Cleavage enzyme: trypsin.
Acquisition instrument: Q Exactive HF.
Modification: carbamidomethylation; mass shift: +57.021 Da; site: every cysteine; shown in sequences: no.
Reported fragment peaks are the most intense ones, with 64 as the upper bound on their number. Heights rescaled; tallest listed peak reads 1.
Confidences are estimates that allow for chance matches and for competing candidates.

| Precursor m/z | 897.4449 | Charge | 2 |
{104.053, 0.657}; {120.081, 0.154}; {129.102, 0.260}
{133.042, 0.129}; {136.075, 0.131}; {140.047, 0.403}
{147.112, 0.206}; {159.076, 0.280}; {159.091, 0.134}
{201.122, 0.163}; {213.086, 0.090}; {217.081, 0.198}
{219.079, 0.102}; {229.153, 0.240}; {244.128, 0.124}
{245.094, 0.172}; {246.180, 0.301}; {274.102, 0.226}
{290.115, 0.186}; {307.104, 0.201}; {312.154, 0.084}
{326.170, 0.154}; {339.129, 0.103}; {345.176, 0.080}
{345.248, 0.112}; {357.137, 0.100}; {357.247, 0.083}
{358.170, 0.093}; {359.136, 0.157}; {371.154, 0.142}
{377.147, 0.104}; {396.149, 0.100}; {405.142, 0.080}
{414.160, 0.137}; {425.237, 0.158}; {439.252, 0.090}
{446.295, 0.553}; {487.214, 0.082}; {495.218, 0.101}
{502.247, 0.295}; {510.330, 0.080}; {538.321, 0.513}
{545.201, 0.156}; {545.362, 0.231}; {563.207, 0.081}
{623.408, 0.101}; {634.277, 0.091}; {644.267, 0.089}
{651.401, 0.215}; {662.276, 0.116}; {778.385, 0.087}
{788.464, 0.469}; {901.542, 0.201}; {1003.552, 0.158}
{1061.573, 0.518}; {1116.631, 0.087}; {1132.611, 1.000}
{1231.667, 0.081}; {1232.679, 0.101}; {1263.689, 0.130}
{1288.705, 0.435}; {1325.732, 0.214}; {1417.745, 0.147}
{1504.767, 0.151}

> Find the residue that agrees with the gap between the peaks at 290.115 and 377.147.
A difference of 87.032 is observed; it matches serine (S), residue mass 87.032.

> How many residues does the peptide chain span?
It has 17 residues.

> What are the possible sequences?
SAMSEGVACLGWVTVVK
Conf.: 90%
Other candidates: none found

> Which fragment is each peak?
104.053: Imm-M
129.102: y1-18
133.042: Imm-C(cam)
147.112: y1
159.076: b2
159.091: Imm-W
201.122: internal VT
217.081: internal SE
219.079: internal MS
229.153: y2-17
246.180: y2
274.102: internal SEG
290.115: b3
345.248: y3
359.136: b4-18
377.147: b4
405.142: internal MSEG
446.295: y4
545.201: b6-18
545.362: y5
563.207: b6
644.267: b7-18
662.276: b7
788.464: y7
901.542: y8
1061.573: y9
1132.611: y10
1231.667: y11
1232.679: y11 13C
1288.705: y12
1417.745: y13
1504.767: y14

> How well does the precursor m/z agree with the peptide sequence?
Since the calculated m/z is 897.4499, the error works out to -5.5 ppm.

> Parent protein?
Adenylyl cyclase-associated protein (LOC116292297, A0A6P8HGA7, Actinia tenebrosa), residues 124 to 140.

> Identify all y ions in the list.
y1, y2, y3, y4, y5, y7, y8, y9, y10, y11, y12, y13 and y14.